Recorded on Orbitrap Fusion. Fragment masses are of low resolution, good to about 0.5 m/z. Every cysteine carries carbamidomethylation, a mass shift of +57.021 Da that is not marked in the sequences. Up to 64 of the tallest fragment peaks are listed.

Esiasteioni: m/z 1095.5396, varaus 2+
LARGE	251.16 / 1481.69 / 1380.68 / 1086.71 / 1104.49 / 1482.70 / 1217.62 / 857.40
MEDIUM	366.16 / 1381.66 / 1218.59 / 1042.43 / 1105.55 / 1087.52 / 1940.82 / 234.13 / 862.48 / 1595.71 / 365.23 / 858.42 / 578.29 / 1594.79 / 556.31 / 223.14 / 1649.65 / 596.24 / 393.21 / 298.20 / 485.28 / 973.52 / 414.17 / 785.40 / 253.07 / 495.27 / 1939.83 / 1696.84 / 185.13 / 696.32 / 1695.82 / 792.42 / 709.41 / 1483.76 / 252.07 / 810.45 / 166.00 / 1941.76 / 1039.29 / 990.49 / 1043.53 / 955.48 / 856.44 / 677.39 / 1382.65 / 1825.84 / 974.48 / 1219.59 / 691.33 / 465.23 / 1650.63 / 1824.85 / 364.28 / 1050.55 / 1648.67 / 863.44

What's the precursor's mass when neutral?
In daltons, 2189.065, from (m/z − 1.00728) × 2.

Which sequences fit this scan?
  LHDETLTYLNQGQSYEIR[+10.0083] (almost certain, 99%)

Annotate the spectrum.
185.13: y1, 223.14: a2, 251.16: b2, 298.20: y2, 366.16: b3, 495.27: b4, 578.29: b5-H2O, 596.24: b5, 677.39: y5, 691.33: b6-H2O, 709.41: b6, 792.42: b7-H2O, 810.45: b7, 862.48: y7, 863.44: y7+i, 955.48: b8-H2O, 973.52: b8, 974.48: b8+i, 990.49: y8, 1039.29: y17^2, 1086.71: precursor-H2O^2, 1104.49: y9, 1105.55: y9+i, 1217.62: y10, 1218.59: y10+i, 1380.68: y11, 1381.66: y11+i, 1481.69: y12, 1482.70: y12+i, 1594.79: y13, 1595.71: y13+i, 1695.82: y14, 1696.84: y14+i, 1824.85: y15, 1825.84: y15+i, 1939.83: y16

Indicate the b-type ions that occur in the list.
b2, b3, b4, b5, b6, b7 and b8.

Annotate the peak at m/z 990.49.
m/z 990.49 is assigned as y8, that is, the last 8 residues (QGQSYEIR), charge 1+.